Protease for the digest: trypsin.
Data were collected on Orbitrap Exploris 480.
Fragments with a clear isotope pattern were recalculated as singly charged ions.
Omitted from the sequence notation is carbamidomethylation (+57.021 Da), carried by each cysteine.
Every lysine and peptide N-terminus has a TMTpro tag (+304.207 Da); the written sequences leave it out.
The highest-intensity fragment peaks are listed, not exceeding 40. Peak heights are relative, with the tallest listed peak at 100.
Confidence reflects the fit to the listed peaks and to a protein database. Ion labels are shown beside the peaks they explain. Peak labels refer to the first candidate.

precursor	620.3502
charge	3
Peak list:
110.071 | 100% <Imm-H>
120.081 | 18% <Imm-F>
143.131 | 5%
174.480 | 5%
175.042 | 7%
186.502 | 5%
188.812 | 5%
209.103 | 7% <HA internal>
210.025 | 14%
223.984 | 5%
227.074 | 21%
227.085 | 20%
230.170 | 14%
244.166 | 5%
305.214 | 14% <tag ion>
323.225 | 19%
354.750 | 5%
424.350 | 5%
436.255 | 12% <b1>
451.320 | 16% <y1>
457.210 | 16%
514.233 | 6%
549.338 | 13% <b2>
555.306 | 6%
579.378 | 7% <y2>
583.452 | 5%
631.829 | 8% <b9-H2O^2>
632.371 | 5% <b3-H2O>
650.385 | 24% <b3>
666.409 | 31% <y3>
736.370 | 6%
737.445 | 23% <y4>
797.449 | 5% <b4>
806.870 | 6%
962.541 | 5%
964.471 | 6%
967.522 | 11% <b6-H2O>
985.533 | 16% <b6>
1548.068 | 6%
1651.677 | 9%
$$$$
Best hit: MITFTSHASQK
Certainty: 99%
Mods: only the fixed ones
Theoretical neutral mass: 1858.0268 Da
Error: +1.1 ppm
Intensity explained: 60%
Measured neutral mass: 1858.029 Da